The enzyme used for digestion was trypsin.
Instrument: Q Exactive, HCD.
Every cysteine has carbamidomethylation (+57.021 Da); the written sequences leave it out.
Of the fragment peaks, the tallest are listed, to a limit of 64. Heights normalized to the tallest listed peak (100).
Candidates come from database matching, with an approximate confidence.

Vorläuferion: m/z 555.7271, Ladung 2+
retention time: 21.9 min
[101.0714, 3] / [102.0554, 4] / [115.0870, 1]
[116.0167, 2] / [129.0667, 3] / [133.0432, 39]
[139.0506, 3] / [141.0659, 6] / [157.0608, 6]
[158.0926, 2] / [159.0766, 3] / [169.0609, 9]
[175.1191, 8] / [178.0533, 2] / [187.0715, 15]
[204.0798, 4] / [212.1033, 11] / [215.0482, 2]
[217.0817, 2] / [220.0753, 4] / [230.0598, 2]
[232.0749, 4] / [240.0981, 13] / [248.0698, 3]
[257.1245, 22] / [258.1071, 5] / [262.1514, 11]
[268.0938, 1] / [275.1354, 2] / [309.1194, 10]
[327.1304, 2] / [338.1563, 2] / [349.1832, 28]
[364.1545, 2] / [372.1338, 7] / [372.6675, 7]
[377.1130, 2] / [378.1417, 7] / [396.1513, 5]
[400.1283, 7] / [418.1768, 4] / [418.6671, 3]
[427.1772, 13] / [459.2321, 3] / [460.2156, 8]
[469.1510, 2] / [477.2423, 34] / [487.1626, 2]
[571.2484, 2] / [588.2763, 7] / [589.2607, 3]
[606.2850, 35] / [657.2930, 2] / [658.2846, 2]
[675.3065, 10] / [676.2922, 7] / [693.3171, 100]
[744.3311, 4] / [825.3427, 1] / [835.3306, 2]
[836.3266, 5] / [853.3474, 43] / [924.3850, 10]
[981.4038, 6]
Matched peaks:
  101.0714 Imm-Q
  102.0554 a1
  129.0667 internal GA
  133.0432 Imm-C(cam)
  158.0926 y1-NH3
  159.0766 a2
  169.0609 b2-H2O
  175.1191 y1
  187.0715 b2
  204.0798 internal AC-CO
  217.0817 internal SE
  220.0753 internal CS-CO
  230.0598 internal CS-H2O
  232.0749 internal AC
  240.0981 b3-H2O
  248.0698 internal CS
  258.1071 b3
  262.1514 y2
  338.1563 y6-H2O(2+)
  349.1832 y3
  377.1130 internal CSE
  400.1283 b4-H2O
  418.1768 y7-H2O(2+)
  418.6671 y7-NH3(2+)
  427.1772 y7(2+)
  459.2321 y4-H2O
  460.2156 y4-NH3
  477.2423 y4
  487.1626 b5-H2O
  588.2763 y5-H2O
  589.2607 y5-NH3
  606.2850 y5
  675.3065 y6-H2O
  676.2922 y6-NH3
  693.3171 y6
  835.3306 y7-H2O
  836.3266 y7-NH3
  853.3474 y7
  924.3850 y8
  981.4038 y9
Plausible peptides:
#1 EGACSEQSSR (confidence 99%)
Mods: only the fixed ones; Precursor mass error: -1.0 ppm; Matched intensity: 81%; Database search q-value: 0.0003; Precursor neutral mass: 1109.440 Da